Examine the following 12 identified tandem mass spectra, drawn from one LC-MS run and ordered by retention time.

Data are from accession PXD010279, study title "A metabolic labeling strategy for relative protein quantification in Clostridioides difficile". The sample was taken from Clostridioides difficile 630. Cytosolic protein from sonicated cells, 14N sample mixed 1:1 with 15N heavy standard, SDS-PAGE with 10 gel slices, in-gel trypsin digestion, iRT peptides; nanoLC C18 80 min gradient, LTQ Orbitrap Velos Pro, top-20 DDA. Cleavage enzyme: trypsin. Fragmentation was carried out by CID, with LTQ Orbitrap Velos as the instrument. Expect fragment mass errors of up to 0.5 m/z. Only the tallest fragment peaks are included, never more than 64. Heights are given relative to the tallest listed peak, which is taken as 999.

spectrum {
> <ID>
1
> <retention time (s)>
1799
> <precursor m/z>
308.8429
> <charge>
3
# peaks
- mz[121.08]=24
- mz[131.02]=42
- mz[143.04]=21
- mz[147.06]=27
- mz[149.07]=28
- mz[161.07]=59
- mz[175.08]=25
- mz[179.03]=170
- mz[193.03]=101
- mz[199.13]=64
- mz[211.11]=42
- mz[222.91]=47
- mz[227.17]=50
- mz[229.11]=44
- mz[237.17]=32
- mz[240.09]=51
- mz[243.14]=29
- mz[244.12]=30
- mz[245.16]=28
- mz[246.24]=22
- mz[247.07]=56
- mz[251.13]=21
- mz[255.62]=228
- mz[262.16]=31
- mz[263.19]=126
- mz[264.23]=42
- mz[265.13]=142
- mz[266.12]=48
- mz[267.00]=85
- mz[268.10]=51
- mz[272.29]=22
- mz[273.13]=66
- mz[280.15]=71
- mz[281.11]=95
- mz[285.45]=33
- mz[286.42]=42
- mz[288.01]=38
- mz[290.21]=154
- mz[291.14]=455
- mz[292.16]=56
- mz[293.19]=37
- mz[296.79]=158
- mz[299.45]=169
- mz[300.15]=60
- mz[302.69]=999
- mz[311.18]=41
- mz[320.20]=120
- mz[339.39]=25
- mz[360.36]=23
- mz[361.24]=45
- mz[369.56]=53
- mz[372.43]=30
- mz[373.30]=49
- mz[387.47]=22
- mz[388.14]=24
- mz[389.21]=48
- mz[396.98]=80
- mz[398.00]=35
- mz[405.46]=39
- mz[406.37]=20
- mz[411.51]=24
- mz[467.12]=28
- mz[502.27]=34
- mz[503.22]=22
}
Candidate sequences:
1. EGVEILHK [99%]
Peaks accounted for: {"147.06": "y1", "255.62": "y4++ or b5-H2O++", "265.13": "b5++", "302.69": "precursor-H2O+++", "320.20": "y5++"}

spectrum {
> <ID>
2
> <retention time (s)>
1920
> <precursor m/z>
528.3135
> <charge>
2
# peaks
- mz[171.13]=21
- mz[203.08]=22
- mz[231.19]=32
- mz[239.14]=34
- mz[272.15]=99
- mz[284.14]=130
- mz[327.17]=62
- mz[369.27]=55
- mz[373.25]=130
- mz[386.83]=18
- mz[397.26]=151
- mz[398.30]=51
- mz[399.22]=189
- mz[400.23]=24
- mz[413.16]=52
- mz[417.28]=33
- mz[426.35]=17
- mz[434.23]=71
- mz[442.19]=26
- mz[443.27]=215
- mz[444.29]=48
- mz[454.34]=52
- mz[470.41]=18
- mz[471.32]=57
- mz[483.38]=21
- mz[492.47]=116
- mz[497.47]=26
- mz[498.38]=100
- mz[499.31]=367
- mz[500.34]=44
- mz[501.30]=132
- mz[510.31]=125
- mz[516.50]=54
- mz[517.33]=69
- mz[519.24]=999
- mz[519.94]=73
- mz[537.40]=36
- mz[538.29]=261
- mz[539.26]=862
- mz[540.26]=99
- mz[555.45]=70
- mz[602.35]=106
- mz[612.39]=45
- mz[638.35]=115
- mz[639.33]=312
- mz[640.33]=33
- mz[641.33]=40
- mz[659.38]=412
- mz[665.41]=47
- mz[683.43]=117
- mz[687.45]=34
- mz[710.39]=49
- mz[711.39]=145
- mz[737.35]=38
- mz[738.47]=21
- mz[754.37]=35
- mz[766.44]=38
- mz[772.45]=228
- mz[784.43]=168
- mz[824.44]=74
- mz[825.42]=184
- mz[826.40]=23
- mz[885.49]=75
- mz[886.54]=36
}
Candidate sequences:
1. AVIIGTGATPR [99%]
Peaks accounted for: {"171.13": "b2", "272.15": "y2", "284.14": "b3", "369.27": "a4", "373.25": "y3", "397.26": "b4", "398.30": "b4 13C", "443.27": "y9++", "444.29": "y4", "454.34": "b5", "483.38": "y5-H2O", "501.30": "y5", "519.24": "precursor-H2O++", "537.40": "b6-H2O", "555.45": "b6", "602.35": "y6", "612.39": "b7", "641.33": "y7-H2O", "659.38": "y7", "665.41": "b8-H2O", "683.43": "b8", "754.37": "y8-H2O", "766.44": "b9-H2O", "772.45": "y8", "784.43": "b9", "885.49": "y9", "886.54": "y9 13C"}

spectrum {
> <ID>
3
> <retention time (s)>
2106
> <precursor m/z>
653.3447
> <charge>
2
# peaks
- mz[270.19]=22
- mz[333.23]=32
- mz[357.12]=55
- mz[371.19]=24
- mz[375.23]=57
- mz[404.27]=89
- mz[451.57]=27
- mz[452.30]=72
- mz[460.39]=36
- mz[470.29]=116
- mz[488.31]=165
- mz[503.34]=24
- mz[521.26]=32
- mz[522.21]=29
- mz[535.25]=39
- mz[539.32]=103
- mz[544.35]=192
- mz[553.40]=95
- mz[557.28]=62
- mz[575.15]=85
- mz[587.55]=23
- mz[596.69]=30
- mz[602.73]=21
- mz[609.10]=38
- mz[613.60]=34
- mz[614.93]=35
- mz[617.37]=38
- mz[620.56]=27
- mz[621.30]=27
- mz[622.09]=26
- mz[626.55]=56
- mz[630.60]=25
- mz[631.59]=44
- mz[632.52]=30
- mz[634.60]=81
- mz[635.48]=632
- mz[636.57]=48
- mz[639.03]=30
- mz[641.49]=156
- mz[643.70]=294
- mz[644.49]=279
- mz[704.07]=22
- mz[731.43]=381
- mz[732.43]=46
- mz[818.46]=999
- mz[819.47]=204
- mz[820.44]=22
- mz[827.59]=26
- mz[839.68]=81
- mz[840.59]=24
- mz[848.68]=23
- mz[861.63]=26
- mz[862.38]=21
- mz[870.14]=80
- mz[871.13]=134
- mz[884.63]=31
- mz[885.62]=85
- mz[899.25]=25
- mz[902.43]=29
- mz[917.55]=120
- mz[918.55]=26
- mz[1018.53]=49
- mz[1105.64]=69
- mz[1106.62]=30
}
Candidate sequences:
1. ISSTVSPMVATGR [98%]
Peaks accounted for: {"270.19": "b3-H2O", "333.23": "y3", "371.19": "b4-H2O", "404.27": "y4", "460.39": "a5", "470.29": "b5-H2O", "488.31": "b5", "503.34": "y5", "544.35": "y11-H2O++", "553.40": "y11++", "557.28": "b6-H2O", "617.37": "y6-NH3", "731.43": "y7", "732.43": "y7 13C", "818.46": "y8", "819.47": "y8 13C", "902.43": "b9", "917.55": "y9", "918.55": "y9 13C", "1018.53": "y10", "1105.64": "y11", "1106.62": "y11 13C"}

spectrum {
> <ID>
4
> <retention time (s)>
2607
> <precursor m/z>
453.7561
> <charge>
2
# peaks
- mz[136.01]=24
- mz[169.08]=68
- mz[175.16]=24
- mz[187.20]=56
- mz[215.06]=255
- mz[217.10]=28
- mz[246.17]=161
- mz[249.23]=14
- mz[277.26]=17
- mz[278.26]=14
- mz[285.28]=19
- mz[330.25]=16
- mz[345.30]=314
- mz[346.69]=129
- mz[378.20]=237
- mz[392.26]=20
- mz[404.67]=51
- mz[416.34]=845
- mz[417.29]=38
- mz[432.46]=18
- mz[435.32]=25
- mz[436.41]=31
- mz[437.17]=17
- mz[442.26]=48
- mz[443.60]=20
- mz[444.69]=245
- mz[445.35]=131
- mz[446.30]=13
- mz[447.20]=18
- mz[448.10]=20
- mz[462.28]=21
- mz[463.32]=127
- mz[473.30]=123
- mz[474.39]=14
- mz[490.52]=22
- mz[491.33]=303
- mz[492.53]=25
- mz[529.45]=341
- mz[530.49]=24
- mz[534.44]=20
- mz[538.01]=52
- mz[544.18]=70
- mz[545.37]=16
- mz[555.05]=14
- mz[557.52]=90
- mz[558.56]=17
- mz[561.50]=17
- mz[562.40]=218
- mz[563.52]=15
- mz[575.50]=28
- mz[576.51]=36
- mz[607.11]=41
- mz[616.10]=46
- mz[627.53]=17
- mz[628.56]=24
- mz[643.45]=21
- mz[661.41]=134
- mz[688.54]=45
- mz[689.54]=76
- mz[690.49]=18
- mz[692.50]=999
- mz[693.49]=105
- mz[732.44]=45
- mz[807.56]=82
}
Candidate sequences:
1. VDYLAVAR [99%]
Peaks accounted for: {"136.01": "immonium Y", "175.16": "y1", "187.20": "a2", "215.06": "b2", "246.17": "y2", "345.30": "y3", "346.69": "y6++", "378.20": "b3", "416.34": "y4", "417.29": "y4 13C", "444.69": "precursor-H2O++", "463.32": "a4", "473.30": "b4-H2O", "474.39": "b4-H2O 13C", "491.33": "b4", "492.53": "b4 13C", "529.45": "y5", "530.49": "y5 13C", "562.40": "b5", "563.52": "b5 13C", "643.45": "b6-H2O", "661.41": "b6", "692.50": "y6", "693.49": "y6 13C", "732.44": "b7", "807.56": "y7"}

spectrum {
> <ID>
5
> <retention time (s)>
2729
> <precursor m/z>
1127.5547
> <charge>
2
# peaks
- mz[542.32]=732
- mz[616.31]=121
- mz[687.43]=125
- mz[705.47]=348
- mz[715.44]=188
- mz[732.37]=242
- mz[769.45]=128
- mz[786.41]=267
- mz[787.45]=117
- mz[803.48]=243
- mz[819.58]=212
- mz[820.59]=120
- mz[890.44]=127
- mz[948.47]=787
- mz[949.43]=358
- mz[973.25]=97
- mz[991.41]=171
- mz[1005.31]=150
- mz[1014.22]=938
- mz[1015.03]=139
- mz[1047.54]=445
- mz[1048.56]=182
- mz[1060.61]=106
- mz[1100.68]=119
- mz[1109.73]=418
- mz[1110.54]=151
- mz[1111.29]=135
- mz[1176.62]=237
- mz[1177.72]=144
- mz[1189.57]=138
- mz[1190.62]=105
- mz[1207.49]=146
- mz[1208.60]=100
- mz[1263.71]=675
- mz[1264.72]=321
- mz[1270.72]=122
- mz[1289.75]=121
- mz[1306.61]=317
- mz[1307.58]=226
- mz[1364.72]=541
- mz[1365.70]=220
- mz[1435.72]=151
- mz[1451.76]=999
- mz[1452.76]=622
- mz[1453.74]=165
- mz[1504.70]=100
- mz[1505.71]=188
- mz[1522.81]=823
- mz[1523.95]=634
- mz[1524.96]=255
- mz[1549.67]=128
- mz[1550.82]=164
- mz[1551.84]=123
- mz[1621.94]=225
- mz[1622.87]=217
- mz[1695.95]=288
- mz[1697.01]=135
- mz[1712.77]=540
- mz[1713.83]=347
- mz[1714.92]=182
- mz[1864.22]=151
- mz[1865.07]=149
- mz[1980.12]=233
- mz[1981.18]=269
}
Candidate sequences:
1. NIYGGQVASTSEVENYPAVQK [99%]
Peaks accounted for: {"542.32": "y5", "616.31": "b6-NH3", "687.43": "y6-H2O", "705.47": "y6", "715.44": "b7-NH3", "732.37": "b7", "786.41": "b8-NH3", "787.45": "b8-NH3 13C", "803.48": "b8", "819.58": "y7", "820.59": "y7 13C", "890.44": "b9", "948.47": "y8", "949.43": "y8 13C", "991.41": "b10", "1014.22": "y19++", "1047.54": "y9", "1048.56": "y9 13C", "1060.61": "b11-H2O", "1176.62": "y10", "1177.72": "y10 13C", "1189.57": "b12-H2O", "1190.62": "b12-H2O 13C", "1207.49": "b12", "1208.60": "b12 13C", "1263.71": "y11", "1264.72": "y11 13C", "1306.61": "b13", "1307.58": "b13 13C", "1364.72": "y12", "1365.70": "y12 13C", "1435.72": "b14", "1451.76": "y13", "1452.76": "y13 13C", "1504.70": "y14-H2O", "1505.71": "y14-NH3", "1522.81": "y14", "1523.95": "y14 13C", "1549.67": "b15", "1621.94": "y15", "1622.87": "y15 13C", "1712.77": "b16", "1713.83": "b16 13C", "1980.12": "b19", "1981.18": "b19 13C"}

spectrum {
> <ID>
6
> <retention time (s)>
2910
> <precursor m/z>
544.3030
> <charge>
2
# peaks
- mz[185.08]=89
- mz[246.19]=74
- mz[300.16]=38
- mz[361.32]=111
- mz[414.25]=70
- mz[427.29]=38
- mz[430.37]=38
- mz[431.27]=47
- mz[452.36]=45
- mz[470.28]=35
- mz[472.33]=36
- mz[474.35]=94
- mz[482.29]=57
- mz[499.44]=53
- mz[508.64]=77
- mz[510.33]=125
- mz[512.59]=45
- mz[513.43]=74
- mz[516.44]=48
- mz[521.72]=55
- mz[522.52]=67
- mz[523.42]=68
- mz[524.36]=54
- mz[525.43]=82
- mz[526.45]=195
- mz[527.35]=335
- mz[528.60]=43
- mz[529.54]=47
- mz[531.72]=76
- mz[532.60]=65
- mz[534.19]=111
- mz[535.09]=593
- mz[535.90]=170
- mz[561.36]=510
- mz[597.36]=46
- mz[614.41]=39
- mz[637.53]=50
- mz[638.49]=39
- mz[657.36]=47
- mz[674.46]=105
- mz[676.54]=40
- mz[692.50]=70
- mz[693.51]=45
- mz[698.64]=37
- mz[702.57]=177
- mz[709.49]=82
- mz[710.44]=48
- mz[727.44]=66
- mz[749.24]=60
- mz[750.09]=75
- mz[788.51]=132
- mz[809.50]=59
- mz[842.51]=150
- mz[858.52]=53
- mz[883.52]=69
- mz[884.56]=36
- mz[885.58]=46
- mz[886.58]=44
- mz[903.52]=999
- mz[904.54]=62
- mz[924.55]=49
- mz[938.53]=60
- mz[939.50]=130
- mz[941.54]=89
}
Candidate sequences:
1. AIDNLSLDVK [99%]
Peaks accounted for: {"185.08": "b2", "246.19": "y2", "300.16": "b3", "361.32": "y3", "414.25": "b4", "474.35": "y4", "510.33": "b5-NH3", "527.35": "b5", "535.09": "precursor-H2O++", "561.36": "y5", "597.36": "b6-NH3", "614.41": "b6", "674.46": "y6", "709.49": "b7-H2O", "727.44": "b7", "788.51": "y7", "842.51": "b8", "885.58": "y8-H2O", "903.52": "y8", "904.54": "y8 13C", "924.55": "b9-NH3", "941.54": "b9"}

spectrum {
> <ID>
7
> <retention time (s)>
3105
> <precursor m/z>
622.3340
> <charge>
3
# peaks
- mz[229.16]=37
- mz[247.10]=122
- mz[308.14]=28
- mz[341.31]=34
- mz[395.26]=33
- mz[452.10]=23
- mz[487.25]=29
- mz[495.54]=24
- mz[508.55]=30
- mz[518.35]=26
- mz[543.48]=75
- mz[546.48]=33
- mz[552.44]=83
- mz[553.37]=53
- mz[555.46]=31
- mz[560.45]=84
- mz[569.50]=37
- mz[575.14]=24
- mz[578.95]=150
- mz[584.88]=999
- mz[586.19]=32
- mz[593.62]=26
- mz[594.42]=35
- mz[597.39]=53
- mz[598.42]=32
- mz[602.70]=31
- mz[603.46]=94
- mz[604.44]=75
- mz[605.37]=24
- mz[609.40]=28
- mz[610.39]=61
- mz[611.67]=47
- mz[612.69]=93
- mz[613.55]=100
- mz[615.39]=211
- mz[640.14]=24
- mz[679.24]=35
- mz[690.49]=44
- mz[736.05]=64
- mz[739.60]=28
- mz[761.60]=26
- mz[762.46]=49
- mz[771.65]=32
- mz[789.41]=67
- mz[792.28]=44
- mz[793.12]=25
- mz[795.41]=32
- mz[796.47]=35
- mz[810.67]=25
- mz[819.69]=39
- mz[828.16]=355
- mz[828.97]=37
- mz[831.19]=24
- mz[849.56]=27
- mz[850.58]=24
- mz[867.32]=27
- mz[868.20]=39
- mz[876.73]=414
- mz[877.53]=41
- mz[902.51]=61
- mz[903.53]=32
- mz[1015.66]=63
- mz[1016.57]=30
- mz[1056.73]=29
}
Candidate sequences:
1. IPAIIHEQNSFPGVTNK [99%]
Peaks accounted for: {"395.26": "b4", "518.35": "y5", "552.44": "b10++ or y15+++", "578.95": "y16-H2O+++", "584.88": "y16+++", "597.39": "y6-H2O", "615.39": "y6", "736.05": "y13++", "762.46": "y7", "828.16": "y15++", "849.56": "y8", "876.73": "y16++", "902.51": "b8", "903.53": "b8 13C"}

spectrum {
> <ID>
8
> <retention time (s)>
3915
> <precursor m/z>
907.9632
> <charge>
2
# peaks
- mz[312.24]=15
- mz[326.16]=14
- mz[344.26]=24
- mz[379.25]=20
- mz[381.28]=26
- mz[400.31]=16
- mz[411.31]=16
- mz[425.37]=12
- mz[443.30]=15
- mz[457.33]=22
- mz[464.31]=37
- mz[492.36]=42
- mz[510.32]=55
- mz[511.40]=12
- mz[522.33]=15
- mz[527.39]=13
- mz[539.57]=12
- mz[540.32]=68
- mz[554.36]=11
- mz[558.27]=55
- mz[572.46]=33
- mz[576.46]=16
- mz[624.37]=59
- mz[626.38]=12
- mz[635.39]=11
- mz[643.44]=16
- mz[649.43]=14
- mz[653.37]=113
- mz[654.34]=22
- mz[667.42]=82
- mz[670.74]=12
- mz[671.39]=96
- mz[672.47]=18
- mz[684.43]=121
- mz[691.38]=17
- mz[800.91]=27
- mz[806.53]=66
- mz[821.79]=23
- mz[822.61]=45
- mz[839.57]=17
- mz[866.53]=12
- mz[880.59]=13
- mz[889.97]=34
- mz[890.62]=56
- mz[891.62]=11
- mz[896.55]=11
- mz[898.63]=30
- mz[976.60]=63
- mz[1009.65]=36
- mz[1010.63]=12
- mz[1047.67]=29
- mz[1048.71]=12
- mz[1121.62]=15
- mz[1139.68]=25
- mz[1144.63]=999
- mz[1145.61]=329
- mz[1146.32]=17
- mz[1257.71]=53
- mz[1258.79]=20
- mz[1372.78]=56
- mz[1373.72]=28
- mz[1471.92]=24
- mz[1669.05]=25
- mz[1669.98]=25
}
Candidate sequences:
1. TIEVDIPAGIDDGQMIK [99%]
Peaks accounted for: {"344.26": "b3", "425.37": "b4-H2O", "540.32": "b5-H2O", "558.27": "b5", "653.37": "b6-H2O", "654.34": "b6-H2O 13C", "671.39": "b6", "672.47": "b6 13C", "691.38": "y6", "800.91": "y15++", "806.53": "y7", "839.57": "b8", "896.55": "b9", "976.60": "y9", "1009.65": "b10", "1010.63": "b10 13C", "1047.67": "y10", "1048.71": "y10 13C", "1144.63": "y11", "1145.61": "y11 13C", "1257.71": "y12", "1258.79": "y12 13C", "1372.78": "y13", "1373.72": "y13 13C", "1471.92": "y14", "1669.05": "b16", "1669.98": "b16 13C"}

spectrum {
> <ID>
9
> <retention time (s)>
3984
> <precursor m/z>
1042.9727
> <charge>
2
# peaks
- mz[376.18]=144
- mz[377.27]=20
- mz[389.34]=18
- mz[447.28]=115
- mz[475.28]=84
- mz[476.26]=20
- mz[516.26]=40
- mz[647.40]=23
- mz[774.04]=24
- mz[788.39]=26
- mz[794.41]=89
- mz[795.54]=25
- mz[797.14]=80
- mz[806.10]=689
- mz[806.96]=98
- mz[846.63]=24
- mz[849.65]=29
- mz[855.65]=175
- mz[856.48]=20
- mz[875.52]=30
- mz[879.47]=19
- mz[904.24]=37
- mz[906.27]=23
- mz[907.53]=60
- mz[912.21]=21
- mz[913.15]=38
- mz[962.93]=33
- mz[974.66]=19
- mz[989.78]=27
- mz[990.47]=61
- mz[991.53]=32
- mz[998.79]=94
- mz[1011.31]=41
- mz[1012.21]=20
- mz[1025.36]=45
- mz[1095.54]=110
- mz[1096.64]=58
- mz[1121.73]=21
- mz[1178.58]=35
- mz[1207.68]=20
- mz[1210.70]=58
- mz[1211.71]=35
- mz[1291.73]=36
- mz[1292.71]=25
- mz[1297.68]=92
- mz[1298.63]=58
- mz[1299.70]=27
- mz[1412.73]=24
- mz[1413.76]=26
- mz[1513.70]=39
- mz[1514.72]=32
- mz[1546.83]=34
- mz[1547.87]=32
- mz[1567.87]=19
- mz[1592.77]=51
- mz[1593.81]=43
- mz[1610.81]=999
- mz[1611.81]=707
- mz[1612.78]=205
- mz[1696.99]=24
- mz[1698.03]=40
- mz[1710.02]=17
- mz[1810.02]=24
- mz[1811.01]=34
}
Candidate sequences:
1. FIDVPTDSDGMIM(ox)EELEK [99%]
Peaks accounted for: {"376.18": "b3", "377.27": "b3 13C", "389.34": "y3", "447.28": "a4", "475.28": "b4", "476.26": "b4 13C", "647.40": "y5", "788.39": "b7", "794.41": "y6", "795.54": "y6 13C", "797.14": "y14-H2O++", "806.10": "y14++", "855.65": "y15++", "875.52": "b8", "907.53": "y7", "913.15": "y16++", "990.47": "b9", "991.53": "b9 13C", "1095.54": "y9", "1096.64": "y9 13C", "1178.58": "b11", "1210.70": "y10", "1211.71": "y10 13C", "1291.73": "b12", "1292.71": "b12 13C", "1297.68": "y11", "1298.63": "y11 13C", "1412.73": "y12", "1413.76": "y12 13C", "1513.70": "y13", "1514.72": "y13 13C", "1592.77": "y14-H2O", "1593.81": "y14-H2O 13C", "1610.81": "y14", "1611.81": "y14 13C"}

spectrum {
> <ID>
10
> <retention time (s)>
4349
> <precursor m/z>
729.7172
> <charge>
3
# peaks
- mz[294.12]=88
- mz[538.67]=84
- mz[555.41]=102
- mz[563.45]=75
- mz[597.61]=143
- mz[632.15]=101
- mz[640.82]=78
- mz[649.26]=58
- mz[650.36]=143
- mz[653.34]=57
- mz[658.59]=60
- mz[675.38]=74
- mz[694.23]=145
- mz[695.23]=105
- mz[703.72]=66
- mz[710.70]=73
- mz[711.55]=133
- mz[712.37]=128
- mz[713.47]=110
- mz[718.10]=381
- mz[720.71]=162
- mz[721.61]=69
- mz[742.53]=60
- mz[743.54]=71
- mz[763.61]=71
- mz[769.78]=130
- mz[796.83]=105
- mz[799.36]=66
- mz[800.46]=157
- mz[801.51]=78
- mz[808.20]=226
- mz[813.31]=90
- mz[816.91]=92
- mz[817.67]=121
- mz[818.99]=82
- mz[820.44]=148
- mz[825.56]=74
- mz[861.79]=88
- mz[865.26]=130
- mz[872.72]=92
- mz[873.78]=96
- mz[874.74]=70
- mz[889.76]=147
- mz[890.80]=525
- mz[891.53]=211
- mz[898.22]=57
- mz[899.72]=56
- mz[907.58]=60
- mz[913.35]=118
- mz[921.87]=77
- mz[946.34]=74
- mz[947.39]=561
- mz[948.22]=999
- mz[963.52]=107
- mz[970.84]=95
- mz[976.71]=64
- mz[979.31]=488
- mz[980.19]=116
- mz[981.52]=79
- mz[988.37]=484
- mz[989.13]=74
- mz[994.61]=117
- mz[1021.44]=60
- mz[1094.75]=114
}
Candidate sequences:
1. IVDLNPDLTIVSSGLSEADTK [99%]
Peaks accounted for: {"555.41": "b5", "563.45": "y5", "597.61": "b11++", "650.36": "y6", "763.61": "y7", "769.78": "b15++", "813.31": "b16++", "816.91": "y16++", "820.44": "y8", "907.58": "y9", "913.35": "b18++", "963.52": "b9-H2O", "970.84": "b19++", "979.31": "y19-H2O++", "981.52": "b9", "988.37": "y19++", "994.61": "y10", "1094.75": "b10"}

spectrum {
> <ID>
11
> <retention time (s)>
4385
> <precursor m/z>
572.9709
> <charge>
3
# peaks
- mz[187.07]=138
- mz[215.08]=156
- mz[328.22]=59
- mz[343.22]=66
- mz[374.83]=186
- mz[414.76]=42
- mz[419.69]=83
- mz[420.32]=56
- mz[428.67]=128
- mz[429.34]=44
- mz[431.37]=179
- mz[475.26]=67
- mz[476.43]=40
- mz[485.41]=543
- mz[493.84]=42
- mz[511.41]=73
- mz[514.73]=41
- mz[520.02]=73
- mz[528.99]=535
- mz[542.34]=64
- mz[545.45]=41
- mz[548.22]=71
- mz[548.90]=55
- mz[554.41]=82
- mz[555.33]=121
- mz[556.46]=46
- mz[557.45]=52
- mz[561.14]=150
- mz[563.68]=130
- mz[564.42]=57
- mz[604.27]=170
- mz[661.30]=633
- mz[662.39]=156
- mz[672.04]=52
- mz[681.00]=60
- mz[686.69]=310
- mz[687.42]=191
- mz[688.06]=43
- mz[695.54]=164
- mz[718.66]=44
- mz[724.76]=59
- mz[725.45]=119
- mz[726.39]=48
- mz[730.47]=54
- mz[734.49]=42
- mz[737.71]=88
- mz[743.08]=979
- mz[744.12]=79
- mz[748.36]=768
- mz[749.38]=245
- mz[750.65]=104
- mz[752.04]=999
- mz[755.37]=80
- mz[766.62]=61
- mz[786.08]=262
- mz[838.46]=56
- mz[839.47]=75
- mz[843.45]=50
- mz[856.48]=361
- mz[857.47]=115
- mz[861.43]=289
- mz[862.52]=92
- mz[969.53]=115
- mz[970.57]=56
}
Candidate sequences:
1. TLIDVNSLLSGEDNVK [99%]
Peaks accounted for: {"187.07": "a2", "215.08": "b2", "328.22": "b3", "343.22": "y3-NH3", "374.83": "y7++", "419.69": "b8-H2O++", "428.67": "b8++", "431.37": "y8++", "475.26": "y4", "485.41": "b9++", "528.99": "b10++", "542.34": "b5", "557.45": "b11++", "604.27": "y5", "661.30": "y6", "662.39": "y6 13C", "695.54": "y13++", "725.45": "b7-H2O", "743.08": "y14-H2O++", "748.36": "y7", "749.38": "y7 13C", "752.04": "y14++", "786.08": "b15++", "838.46": "b8-H2O", "839.47": "b8-NH3", "843.45": "y8-H2O", "856.48": "b8", "857.47": "b8 13C", "861.43": "y8", "862.52": "y8 13C", "969.53": "b9", "970.57": "b9 13C"}

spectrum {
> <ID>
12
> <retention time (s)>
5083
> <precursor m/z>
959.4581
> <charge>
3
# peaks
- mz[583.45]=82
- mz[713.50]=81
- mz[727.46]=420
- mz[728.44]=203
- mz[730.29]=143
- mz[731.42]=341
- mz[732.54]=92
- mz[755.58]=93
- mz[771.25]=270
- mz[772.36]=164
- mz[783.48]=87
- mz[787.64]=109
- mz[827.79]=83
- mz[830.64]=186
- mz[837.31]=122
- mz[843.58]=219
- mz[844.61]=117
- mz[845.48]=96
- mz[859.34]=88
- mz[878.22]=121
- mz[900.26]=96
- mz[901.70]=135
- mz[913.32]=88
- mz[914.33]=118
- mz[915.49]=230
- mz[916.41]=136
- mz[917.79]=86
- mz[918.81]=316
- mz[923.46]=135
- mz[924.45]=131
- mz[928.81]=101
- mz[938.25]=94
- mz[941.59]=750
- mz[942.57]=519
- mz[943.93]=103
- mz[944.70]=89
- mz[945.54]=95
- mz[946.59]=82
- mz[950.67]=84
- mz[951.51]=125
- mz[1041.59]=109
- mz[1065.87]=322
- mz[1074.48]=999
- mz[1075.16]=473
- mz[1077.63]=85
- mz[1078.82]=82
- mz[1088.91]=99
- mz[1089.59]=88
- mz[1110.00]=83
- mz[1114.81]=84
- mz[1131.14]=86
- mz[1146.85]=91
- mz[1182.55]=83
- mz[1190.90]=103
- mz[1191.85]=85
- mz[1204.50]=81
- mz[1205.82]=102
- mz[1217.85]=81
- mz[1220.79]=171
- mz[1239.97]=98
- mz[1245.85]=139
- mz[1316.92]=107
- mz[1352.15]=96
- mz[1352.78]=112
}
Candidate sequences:
1. DIEDSGIPTLYVEIDQQTQNNEQAR [90%]
Peaks accounted for: {"730.29": "b7", "731.42": "y6", "732.54": "y6 13C", "787.64": "y13++", "859.34": "y7", "918.81": "y15++", "1041.59": "b10", "1074.48": "y18++", "1204.50": "b11"}